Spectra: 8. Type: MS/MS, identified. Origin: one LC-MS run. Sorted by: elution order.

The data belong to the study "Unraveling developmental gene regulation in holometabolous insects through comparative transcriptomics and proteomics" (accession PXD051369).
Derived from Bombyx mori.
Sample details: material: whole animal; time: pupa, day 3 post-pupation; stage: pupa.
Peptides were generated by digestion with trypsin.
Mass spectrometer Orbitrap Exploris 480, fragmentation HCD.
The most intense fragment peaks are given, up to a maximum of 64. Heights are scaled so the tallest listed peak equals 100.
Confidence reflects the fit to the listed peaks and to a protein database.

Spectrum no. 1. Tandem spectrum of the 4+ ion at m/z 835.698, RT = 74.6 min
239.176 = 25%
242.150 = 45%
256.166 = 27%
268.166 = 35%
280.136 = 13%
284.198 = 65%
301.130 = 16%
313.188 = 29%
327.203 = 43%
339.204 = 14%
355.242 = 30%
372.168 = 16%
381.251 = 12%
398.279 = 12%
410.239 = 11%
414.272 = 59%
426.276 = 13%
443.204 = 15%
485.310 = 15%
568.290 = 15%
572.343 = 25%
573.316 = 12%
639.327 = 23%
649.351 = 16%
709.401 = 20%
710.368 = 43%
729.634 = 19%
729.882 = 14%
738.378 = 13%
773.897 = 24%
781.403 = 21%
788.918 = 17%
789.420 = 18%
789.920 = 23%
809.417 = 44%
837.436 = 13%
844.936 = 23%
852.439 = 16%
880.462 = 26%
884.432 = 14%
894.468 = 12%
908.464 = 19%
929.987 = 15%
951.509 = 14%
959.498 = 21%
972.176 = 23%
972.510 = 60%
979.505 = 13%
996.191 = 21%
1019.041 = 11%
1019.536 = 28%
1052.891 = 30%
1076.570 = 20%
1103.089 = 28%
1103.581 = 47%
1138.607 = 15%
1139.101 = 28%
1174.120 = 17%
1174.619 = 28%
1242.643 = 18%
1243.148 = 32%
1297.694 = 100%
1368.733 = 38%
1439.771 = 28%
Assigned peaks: 414.27 y4, 485.31 y5 +A, 572.34 y6 +S, 709.40 y7 +H, 959.50 y9 +SY, 1297.69 y13, 649.35 y13(2+), 1368.73 y14 +A, 1439.77 y15 +A, 788.92 y16(2+) +H, 1019.04 y20(2+), 1103.09 y22(2+) +PA, 1138.61 y23(2+) +A, 1174.12 y24(2+) +A, 1242.64 y25(2+) +H, 972.18 y29(3+), 1019.54 y31(3+) +AA, 284.20 b3 +LAV, 426.28 b5 +AA, 398.28 a5, 242.15 int AVA, 268.17 int APV, 313.19 int AVAA, 339.20 int VAAP, 372.17 int AYH, 443.20 int AYHA, 568.29 int PVAYH, 639.33 int PVAYHA, 789.42 y16(2+) isotope, 789.92 y16(2+) 2nd isotope, 972.51 y29(3+) isotope, 1103.58 y22(2+) isotope, 1139.10 y23(2+) isotope, 1174.62 y24(2+) isotope, 1243.15 y25(2+) isotope
Top hit: LAVAAPVAYHAAPAPVTYHAAPAAVSYHSAPVAK
Chance of being right: 0.90

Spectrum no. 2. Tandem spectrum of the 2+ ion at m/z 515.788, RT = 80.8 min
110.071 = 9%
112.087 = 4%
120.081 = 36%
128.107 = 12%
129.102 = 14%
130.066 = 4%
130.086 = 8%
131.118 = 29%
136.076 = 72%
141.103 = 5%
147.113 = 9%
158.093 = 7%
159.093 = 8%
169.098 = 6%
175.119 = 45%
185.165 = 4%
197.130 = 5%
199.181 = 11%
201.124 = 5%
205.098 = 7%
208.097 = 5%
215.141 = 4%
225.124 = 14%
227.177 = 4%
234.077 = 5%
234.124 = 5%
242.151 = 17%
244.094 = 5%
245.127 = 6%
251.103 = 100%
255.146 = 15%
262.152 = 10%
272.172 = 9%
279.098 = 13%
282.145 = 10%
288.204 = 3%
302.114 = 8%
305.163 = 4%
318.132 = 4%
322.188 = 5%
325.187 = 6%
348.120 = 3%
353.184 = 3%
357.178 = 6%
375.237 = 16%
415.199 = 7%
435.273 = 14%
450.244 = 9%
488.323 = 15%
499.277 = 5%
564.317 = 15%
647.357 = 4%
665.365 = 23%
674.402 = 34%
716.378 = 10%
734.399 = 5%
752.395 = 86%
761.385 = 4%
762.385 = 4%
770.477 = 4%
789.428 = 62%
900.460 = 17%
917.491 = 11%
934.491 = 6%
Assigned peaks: 175.12 y1 +R, 262.15 y2 +S, 375.24 y3 +I, 488.32 y4 +L, 674.40 y5 +W, 789.43 y6 +D, 917.49 y7 +Q, 242.15 b2 +LQ, 357.18 b3 +D, 158.09 y1-NH3, 245.13 y2-NH3, 900.46 y7-NH3, 450.24 y7-H2O(2+), 225.12 b2-NH3, 752.40 b6-NH3, 415.20 int DWL, 112.09 immonium R-NH3, 159.09 immonium W
Top hit: LQDWLISR
Chance of being right: 0.99

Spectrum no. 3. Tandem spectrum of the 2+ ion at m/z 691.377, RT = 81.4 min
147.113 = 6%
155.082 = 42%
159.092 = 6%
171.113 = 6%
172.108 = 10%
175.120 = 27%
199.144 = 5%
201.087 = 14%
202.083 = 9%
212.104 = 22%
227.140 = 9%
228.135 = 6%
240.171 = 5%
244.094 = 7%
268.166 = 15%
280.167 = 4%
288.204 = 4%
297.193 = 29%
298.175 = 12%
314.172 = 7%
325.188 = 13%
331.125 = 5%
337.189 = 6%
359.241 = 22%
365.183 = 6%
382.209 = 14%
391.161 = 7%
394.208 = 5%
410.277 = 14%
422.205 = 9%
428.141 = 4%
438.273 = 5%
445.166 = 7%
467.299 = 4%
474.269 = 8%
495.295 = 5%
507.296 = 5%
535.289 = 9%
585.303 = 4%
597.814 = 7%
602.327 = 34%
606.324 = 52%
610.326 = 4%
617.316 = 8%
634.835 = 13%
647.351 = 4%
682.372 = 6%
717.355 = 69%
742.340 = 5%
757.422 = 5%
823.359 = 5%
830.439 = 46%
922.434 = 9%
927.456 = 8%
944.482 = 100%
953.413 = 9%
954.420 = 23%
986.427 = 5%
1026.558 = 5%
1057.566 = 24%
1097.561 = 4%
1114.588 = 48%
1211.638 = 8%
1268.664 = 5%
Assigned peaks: 175.12 y1 +R, 288.20 y2 +I, 359.24 y3 +A, 474.27 y4 +D, 602.33 y5 +Q, 717.36 y6 +D, 830.44 y7 +I, 944.48 y8 +N, 1057.57 y9 +L, 1114.59 y10 +G, 1211.64 y11 +P, 606.32 y11(2+), 1268.66 y12 +G, 634.84 y12(2+), 171.11 b2 +LG, 268.17 b3 +P, 325.19 b4 +G, 438.27 b5 +L, 585.30 y5-NH3, 927.46 y8-NH3, 1097.56 y10-NH3, 597.81 y11-NH3(2+), 535.29 b6-NH3, 240.17 a3, 297.19 a4, 410.28 a5, 682.37 precursor-H2O(2+), 155.08 int GP, 212.10 int GPG, 228.14 int LN, 244.09 int DQ, 382.21 int PGLN, 495.30 int PGLNI
Top hit: LGPGLNIDQDAIR
Chance of being right: 0.99

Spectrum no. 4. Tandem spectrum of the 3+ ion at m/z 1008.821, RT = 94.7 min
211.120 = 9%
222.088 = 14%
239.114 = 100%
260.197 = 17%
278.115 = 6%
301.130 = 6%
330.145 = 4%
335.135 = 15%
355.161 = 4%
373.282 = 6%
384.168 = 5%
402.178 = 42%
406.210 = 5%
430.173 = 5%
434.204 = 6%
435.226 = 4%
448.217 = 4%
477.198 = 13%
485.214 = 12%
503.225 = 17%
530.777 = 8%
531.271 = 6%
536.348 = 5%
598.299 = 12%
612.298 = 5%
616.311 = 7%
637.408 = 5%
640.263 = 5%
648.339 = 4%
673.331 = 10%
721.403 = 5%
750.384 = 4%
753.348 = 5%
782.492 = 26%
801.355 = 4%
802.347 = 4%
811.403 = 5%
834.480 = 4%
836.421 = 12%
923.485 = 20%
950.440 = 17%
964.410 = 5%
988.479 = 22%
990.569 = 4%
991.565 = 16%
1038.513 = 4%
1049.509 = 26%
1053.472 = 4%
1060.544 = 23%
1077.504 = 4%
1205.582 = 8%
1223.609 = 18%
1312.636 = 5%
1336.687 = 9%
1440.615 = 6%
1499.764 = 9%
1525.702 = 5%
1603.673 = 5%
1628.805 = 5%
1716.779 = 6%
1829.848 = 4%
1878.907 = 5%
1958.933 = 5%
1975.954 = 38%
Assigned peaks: 260.20 y2 +LK, 373.28 y3 +L, 536.35 y4 +Y, 923.49 y8, 1060.54 y9 +H, 530.78 y9(2+), 1223.61 y10 +Y, 1336.69 y11 +L, 1499.76 y12 +Y, 750.38 y12(2+), 1628.81 y13 +E, 1878.91 y15 +SY, 1975.95 y16 +P, 988.48 y16(2+), 239.11 b2 +TH, 402.18 b3 +Y, 503.23 b4 +T, 616.31 b5 +L, 673.33 b6 +G, 950.44 b8 +YN, 1049.51 b9 +V, 1525.70 b13, 1958.93 y16-NH3, 384.17 b3-H2O, 485.21 b4-H2O, 598.30 b5-H2O, 211.12 a2, 278.12 int YN, 301.13 int HY, 335.14 int GYN, 434.20 int GYNV, 435.23 int YTLG, 448.22 int LGYN, 477.20 int PSYE, 640.26 int PSYEY, 753.35 int PSYEYL
Top hit: THYTLGYNVPSYEYLYHSGNEYLLK
Chance of being right: 0.99

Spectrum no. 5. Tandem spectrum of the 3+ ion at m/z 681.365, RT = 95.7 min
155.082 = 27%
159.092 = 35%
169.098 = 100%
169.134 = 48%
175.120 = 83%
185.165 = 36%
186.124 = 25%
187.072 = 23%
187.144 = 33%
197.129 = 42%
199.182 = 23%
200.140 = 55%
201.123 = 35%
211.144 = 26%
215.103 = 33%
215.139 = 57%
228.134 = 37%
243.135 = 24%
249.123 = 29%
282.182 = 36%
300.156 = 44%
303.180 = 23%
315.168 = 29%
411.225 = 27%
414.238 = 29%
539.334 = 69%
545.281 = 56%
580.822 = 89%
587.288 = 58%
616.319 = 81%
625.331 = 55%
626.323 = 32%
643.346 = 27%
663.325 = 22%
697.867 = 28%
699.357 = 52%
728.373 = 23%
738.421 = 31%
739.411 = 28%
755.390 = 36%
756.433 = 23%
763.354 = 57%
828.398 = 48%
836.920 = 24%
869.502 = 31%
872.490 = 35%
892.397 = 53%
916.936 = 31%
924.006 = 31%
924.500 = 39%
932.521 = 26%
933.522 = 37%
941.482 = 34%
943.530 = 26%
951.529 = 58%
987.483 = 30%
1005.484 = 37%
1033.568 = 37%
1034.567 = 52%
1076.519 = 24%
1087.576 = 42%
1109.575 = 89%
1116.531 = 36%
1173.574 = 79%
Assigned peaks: 175.12 y1 +R, 303.18 y2 +Q, 545.28 y4 +NQ, 616.32 y5 +A, 763.35 y6 +M(+15.99), 892.40 y7 +E, 1005.48 y8 +L, 1076.52 y9 +A, 1173.57 y10 +P, 587.29 y10(2+), 201.12 b2 +IS, 315.17 b3 +N, 414.24 b4 +V, 643.35 b6 +QT, 756.43 b7 +I, 699.36 y6-CH4SO, 828.40 y7-CH4SO, 941.48 y8-CH4SO, 987.48 y8-H2O, 1109.58 y10-CH4SO, 625.33 b6-H2O, 626.32 b6-NH3, 738.42 b7-H2O, 282.18 int IPA, 411.23 int PALE
Top hit: ISNVQTIIPALEM(+15.99)ANQQR
Chance of being right: 0.99

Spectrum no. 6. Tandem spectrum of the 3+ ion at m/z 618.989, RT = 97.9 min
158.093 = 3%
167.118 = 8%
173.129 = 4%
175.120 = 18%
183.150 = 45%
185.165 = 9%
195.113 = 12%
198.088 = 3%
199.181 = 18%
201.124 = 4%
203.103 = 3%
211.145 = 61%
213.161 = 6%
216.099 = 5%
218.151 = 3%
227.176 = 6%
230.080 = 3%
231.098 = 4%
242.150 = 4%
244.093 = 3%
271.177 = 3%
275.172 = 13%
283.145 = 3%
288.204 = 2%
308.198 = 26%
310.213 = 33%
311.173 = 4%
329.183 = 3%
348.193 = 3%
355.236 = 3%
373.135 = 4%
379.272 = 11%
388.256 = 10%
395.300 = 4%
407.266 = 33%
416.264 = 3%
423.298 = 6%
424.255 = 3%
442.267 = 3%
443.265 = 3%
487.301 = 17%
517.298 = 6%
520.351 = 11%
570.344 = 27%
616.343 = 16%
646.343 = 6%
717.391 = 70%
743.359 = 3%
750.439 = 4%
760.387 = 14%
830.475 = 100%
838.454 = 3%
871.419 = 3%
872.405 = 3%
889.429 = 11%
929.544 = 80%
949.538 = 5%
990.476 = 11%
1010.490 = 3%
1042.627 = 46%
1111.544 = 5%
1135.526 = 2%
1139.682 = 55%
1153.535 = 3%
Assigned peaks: 218.15 y2 +AK, 275.17 y3 +G, 388.26 y4 +L, 517.30 y5 +E, 646.34 y6 +E, 760.39 y7 +N, 889.43 y8 +E, 990.48 y9 +T, 1153.54 y10 +Y, 227.18 b2 +LL, 355.24 b3 +Q, 442.27 b4 +S, 201.12 y2-NH3, 743.36 y7-NH3, 872.41 y8-NH3, 1135.53 y10-H2O, 424.26 b4-H2O, 199.18 a2
Top hit: LLQSLFYTENEELGAK
Chance of being right: 0.90

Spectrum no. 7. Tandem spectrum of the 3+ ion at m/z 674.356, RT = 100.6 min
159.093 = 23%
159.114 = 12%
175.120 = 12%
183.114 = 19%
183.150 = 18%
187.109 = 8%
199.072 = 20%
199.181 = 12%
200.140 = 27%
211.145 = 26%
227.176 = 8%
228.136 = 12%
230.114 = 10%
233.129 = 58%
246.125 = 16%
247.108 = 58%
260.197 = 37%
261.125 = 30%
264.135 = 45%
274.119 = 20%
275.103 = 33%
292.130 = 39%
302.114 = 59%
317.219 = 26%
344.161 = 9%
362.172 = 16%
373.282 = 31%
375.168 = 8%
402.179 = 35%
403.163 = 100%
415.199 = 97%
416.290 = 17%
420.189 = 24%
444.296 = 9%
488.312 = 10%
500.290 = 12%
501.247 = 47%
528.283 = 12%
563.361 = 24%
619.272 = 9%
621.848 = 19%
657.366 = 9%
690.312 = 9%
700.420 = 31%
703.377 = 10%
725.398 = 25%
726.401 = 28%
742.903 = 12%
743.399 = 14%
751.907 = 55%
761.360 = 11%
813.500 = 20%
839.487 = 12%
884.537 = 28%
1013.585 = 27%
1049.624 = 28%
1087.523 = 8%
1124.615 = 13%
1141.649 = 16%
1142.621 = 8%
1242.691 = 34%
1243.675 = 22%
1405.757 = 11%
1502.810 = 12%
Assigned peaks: 260.20 y2 +LK, 317.22 y3 +G, 159.11 y3(2+), 416.29 y4 +V, 563.36 y5 +F, 700.42 y6 +H, 813.50 y7 +L, 884.54 y8 +A, 1013.59 y9 +E, 1141.65 y10 +Q, 1242.69 y11 +T, 621.85 y11(2+), 1405.76 y12 +Y, 703.38 y12(2+), 1502.81 y13 +P, 751.91 y13(2+), 292.13 b2 +QY, 420.19 b3 +Q, 1124.62 y10-NH3, 742.90 y13-H2O(2+), 743.40 y13-NH3(2+), 274.12 b2-H2O, 275.10 b2-NH3, 402.18 b3-H2O, 403.16 b3-NH3, 501.25 b4-H2O, 761.36 b6-H2O, 264.14 a2, 200.14 int QV-CO, 228.14 int QV, 230.11 int TQ, 233.13 int PY-CO, 261.13 int PY, 344.16 int PYT-H2O, 362.17 int PYT, 619.27 int PYTQE, 690.31 int PYTQEA
Top hit: QYQVPYTQEALHFVGLK
Chance of being right: 0.99

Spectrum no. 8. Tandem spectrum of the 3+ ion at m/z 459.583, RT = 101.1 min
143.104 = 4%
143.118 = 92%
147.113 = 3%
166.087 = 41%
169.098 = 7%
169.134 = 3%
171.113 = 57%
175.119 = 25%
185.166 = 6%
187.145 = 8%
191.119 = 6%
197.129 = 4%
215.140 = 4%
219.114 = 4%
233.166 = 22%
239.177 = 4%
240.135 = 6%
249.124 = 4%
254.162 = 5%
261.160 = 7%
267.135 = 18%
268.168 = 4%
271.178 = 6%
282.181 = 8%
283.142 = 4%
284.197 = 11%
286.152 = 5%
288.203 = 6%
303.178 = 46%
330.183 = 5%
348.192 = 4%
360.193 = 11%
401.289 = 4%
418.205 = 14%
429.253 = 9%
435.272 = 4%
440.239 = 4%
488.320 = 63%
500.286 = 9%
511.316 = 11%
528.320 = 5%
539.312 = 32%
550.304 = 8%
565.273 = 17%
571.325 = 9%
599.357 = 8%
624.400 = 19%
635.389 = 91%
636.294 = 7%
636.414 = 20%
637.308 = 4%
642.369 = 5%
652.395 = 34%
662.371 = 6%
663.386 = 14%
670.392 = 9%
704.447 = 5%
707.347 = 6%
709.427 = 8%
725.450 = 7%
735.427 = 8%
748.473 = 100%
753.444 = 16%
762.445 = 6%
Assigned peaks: 175.12 y1 +R, 303.18 y2 +Q, 418.21 y3 +D, 565.27 y4 +F, 283.14 y4(2+), 707.35 y6 +AA, 197.13 b2 +VP, 268.17 b3 +A, 528.32 b5 +LF, 599.36 b6 +A, 670.39 b7 +A, 286.15 y2-NH3, 169.13 a2
Top hit: VPALFAAAAFDQR
Chance of being right: 0.99
Another precursor seems to contribute: AVLFSILR [z=2] - 171.11 b2, 284.20 b3, 288.20 y2, 401.29 y3, 488.32 y4, 635.39 y5, 748.47 y6